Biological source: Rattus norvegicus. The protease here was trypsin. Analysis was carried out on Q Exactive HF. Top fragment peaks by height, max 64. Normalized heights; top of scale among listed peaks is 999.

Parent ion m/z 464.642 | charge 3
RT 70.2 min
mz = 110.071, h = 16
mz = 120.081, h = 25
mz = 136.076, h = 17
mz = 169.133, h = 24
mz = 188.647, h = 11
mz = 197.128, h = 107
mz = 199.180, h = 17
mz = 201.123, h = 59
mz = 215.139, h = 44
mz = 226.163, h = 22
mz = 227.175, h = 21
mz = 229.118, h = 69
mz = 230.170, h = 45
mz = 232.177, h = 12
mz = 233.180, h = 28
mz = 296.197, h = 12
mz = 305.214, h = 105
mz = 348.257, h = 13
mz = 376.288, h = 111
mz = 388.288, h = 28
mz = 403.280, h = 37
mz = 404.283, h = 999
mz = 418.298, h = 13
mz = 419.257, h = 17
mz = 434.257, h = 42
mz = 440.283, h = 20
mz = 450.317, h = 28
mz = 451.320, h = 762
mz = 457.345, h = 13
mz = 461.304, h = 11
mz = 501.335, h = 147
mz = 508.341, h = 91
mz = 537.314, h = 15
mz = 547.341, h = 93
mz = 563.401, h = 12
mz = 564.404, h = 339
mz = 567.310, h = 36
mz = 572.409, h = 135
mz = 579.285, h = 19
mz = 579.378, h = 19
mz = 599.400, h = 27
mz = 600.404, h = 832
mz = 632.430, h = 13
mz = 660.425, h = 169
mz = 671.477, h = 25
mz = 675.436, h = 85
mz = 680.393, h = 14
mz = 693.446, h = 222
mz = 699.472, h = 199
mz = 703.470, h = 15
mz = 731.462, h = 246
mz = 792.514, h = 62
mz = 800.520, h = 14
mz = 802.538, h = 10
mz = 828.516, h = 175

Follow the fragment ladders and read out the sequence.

In neutral form, the 3+ precursor at m/z 464.642 has a mass of 1390.904 Da.

The y ions, taken from the C-terminus, build up from water plus a proton (19.018):
y1 451.320: +432.302 = K(+304.21)
y2 564.404: +113.084 = L/I
y3 693.446: +129.042 = E
y4 792.514: +99.068 = V
End of the y ladder to MH+: 599.40 = an open gap

Reading the b ions from the N-terminus, with a proton (1.007) as the start:
b1 404.283: +403.276 = V with the terminal +304.21
b2 501.335: +97.052 = P
b3 600.404: +99.069 = V
b4 699.472: +99.068 = V
b5 828.516: +129.044 = E
Difference between MH+ less water and the last b ion: 545.38 = possibly K(+304.21) + L/I

The spectrum matches [+304.2071]-VPVVEIK[+304.2071], whose calculated mass is 1390.904 Da. These steps cannot tell L from I.

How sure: 99%
What each peak is: 451.320 -> y1+; 226.163 -> y1++; 564.404 -> y2+; 693.446 -> y3+; 792.514 -> y4+; 404.283 -> b1+; 501.335 -> b2+; 600.404 -> b3+; 699.472 -> b4+; 828.516 -> b5+; 675.436 -> y3-H2O+; 376.288 -> a1+; 572.409 -> a3+; 671.477 -> a4+; 800.520 -> a5+; 169.133 -> int(PV-CO); 197.128 -> int(PV); 201.123 -> int(VE-CO); 229.118 -> int(VE); 296.197 -> int(PVV); 305.214 -> intact tag